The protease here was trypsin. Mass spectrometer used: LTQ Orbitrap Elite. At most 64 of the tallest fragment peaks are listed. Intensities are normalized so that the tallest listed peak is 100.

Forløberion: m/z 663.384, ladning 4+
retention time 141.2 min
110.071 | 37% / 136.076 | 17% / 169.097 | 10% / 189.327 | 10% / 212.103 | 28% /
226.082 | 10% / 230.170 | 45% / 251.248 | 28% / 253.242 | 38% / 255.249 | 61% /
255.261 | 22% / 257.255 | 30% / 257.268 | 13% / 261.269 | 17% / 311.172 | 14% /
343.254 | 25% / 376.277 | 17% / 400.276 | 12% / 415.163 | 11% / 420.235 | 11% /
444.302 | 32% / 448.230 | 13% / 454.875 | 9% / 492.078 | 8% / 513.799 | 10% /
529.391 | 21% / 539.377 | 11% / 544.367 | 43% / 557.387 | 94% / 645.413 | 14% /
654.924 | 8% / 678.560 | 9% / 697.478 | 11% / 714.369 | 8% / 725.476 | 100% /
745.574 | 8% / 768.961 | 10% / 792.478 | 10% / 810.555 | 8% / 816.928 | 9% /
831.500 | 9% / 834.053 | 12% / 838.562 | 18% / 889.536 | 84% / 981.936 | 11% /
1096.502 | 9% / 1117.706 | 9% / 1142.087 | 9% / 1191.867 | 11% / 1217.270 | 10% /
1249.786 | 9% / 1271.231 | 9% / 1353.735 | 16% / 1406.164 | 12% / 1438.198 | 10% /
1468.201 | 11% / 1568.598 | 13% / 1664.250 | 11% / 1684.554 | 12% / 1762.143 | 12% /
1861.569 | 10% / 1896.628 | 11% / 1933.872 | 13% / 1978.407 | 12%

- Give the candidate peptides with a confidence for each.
  1. (tmt)-ITIPALANQYPNVHPFTPAK(tmt) (confident, 99%)

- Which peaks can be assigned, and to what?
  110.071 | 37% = imm(H) / 136.076 | 17% = imm(Y) / 169.097 | 10% = int PA / 189.327 | 10% = unassigned / 212.103 | 28% = int PN /
226.082 | 10% = unassigned / 230.170 | 45% = tag ion / 251.248 | 28% = unassigned / 253.242 | 38% = unassigned / 255.249 | 61% = unassigned /
255.261 | 22% = unassigned / 257.255 | 30% = unassigned / 257.268 | 13% = unassigned / 261.269 | 17% = unassigned / 311.172 | 14% = int PNV /
343.254 | 25% = b1 / 376.277 | 17% = y1 / 400.276 | 12% = unassigned / 415.163 | 11% = unassigned / 420.235 | 11% = unassigned /
444.302 | 32% = b2 / 448.230 | 13% = int PNVH / 454.875 | 9% = unassigned / 492.078 | 8% = unassigned / 513.799 | 10% = y7^2 /
529.391 | 21% = a3 / 539.377 | 11% = b3-H2O / 544.367 | 43% = y3 / 557.387 | 94% = b3 / 645.413 | 14% = y4 /
654.924 | 8% = unassigned / 678.560 | 9% = unassigned / 697.478 | 11% = a5 / 714.369 | 8% = unassigned / 725.476 | 100% = b5 /
745.574 | 8% = unassigned / 768.961 | 10% = unassigned / 792.478 | 10% = y5 / 810.555 | 8% = unassigned / 816.928 | 9% = unassigned /
831.500 | 9% = unassigned / 834.053 | 12% = unassigned / 838.562 | 18% = b6 / 889.536 | 84% = y6 / 981.936 | 11% = unassigned /
1096.502 | 9% = unassigned / 1117.706 | 9% = unassigned / 1142.087 | 9% = unassigned / 1191.867 | 11% = unassigned / 1217.270 | 10% = unassigned /
1249.786 | 9% = unassigned / 1271.231 | 9% = unassigned / 1353.735 | 16% = unassigned / 1406.164 | 12% = unassigned / 1438.198 | 10% = unassigned /
1468.201 | 11% = unassigned / 1568.598 | 13% = unassigned / 1664.250 | 11% = unassigned / 1684.554 | 12% = unassigned / 1762.143 | 12% = unassigned /
1861.569 | 10% = unassigned / 1896.628 | 11% = unassigned / 1933.872 | 13% = unassigned / 1978.407 | 12% = unassigned